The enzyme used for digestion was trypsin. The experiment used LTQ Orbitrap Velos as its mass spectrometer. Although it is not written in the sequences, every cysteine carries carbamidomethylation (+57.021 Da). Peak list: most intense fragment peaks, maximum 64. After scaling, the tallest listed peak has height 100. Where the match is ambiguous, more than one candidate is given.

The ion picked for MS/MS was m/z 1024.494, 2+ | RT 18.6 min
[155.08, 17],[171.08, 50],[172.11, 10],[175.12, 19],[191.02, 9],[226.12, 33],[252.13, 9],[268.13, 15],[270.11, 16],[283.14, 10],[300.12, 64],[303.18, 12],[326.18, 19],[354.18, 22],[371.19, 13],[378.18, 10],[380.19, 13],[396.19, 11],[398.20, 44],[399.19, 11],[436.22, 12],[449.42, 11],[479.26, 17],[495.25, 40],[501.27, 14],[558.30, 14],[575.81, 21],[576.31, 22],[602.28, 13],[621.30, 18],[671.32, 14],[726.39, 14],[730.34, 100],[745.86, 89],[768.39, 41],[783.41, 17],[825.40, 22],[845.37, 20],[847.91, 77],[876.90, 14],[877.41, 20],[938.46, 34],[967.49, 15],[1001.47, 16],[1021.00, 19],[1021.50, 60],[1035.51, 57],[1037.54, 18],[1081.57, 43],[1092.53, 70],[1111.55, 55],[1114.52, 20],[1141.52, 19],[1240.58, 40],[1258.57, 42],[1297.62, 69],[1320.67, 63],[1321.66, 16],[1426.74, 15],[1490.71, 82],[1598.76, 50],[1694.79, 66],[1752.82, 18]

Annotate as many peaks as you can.
b2 155.08, y1 175.12, b3 226.12, internal-PGD 270.11, b4 283.14, y3 303.18, a5 326.18, b5 354.18, internal-PGDK 398.20, y6 558.30, y8 726.39, b18++ 745.86, y9 783.41, y19++ 847.91, y22-H2O++ 938.46, y11 967.49, y13 1111.55, y14 1240.58, y15 1297.62, b18 1490.71, y19 1694.79

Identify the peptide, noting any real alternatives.
1. GPAGAPGDKGESGPSGPAGPTGAR: 0.99